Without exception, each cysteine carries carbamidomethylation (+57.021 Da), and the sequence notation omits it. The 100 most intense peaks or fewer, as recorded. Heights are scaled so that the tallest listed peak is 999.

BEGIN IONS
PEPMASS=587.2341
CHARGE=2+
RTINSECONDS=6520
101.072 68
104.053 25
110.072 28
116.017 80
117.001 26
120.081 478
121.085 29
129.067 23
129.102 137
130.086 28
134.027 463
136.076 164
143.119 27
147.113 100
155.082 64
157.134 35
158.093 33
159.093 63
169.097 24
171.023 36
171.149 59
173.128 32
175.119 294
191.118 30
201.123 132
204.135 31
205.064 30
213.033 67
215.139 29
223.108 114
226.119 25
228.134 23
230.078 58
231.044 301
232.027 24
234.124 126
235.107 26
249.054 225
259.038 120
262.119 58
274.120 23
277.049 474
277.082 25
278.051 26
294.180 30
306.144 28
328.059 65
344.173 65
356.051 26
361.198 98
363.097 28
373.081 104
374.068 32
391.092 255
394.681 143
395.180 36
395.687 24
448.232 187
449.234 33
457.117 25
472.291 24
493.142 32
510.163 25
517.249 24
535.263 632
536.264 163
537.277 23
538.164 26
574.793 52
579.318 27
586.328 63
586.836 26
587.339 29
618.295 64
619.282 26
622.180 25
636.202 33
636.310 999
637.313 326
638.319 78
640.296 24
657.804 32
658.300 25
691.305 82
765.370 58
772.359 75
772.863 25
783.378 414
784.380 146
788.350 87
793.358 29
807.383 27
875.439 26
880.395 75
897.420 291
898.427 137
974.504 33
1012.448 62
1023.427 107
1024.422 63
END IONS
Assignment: CDN(deam)FTSSWR
P(correct): 99%
PTMs: deamidation on N3; Molecular formula: C49H68N14O18S; Calculated monoisotopic mass: 1172.4557 Da; Error: -1.7 ppm; Intensity explained: 48%; Protein: Plectin (PLEC, Q15149); Taxon: Homo sapiens
Marked peaks:
Imm-F: 120.081
Imm-F 13C: 121.085
y1-NH3: 158.093
Imm-W: 159.093
y1: 175.119
internal-SW: 274.120
y2-NH3: 344.173
y2: 361.198
a3: 363.097
b3-H2O: 373.081
b3-NH3: 374.068
b3: 391.092
y3: 448.232
y3 13C: 449.234
a4: 510.163
y4-H2O: 517.249
y4: 535.263
y4 13C: 536.264
b4: 538.164
y5-H2O: 618.295
y5-NH3: 619.282
b5-NH3: 622.180
y5: 636.310
y5 13C: 637.313
y5 13C2: 638.319
y6-H2O: 765.370
y6: 783.378
y6 13C: 784.380
y7-H2O: 880.395

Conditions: The sample was prepared from Homo sapiens. Sample conditions: material: cells; extract: HLA class I bound peptides (immunoprecipitation); fraction: SCX fraction 1. Note that fragmentation was by HCD.